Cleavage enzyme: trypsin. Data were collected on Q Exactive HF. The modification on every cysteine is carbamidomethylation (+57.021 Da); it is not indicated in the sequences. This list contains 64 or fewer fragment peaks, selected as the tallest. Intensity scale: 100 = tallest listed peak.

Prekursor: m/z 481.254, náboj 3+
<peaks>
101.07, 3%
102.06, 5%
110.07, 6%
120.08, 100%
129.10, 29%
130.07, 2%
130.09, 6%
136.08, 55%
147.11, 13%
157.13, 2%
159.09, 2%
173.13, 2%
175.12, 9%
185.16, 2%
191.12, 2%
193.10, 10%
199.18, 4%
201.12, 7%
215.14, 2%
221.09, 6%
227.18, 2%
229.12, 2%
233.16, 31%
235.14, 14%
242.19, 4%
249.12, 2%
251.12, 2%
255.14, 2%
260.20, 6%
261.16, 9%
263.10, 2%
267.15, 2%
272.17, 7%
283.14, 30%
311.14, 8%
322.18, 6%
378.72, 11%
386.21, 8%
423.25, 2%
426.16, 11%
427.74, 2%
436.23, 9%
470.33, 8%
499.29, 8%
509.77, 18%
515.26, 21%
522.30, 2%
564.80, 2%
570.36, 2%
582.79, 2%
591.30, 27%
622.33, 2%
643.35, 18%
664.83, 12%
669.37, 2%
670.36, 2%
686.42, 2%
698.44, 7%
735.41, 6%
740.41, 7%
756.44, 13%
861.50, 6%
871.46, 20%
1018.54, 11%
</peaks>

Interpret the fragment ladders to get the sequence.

Precursor m/z 481.254, charge 3+, neutral mass 1440.740 Da.

y fragments, read from the C-terminus, starting with one water and one proton (19.018):
y1 175.12: +156.10 = R
y2 272.17: +97.05 = P
y3 386.21: +114.04 = N
y4 515.26: +129.05 = E
y5 643.35: +128.09 = K
y6 756.44: +113.09 = L/I
y7 871.46: +115.02 = D
y8 1018.54: +147.08 = F
The last y ion falls 423.21 short of MH+, which corresponds to unidentified residues

These steps get as far as [423.21 Da]FDLKENPR, leaving the gaps open. Leu and Ile weigh the same, so both are written L.

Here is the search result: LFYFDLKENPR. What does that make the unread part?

423.21: LFY, 423.216 by calculation
The peptide's calculated mass is 1440.740 Da.

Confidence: 0.99
Labelled peaks:
imm. E 102.06
imm. F 120.08
imm. Y 136.08
y1+ 175.12
int DL-CO 201.12
int DL 229.12
a2+ 233.16
int LK 242.19
y4-H2O++ 249.12
y2-NH3+ 255.14
b2+ 261.16
int FD 263.10
y2+ 272.17
int FY-CO 283.14
int FY 311.14
y5++ 322.18
y6++ 378.72
y3+ 386.21
int YFD 426.16
y7++ 436.23
y8++ 509.77
y4+ 515.26
y9-NH3++ 582.79
y9++ 591.30
y5+ 643.35
y10++ 664.83
y6+ 756.44
y7+ 871.46
y8+ 1018.54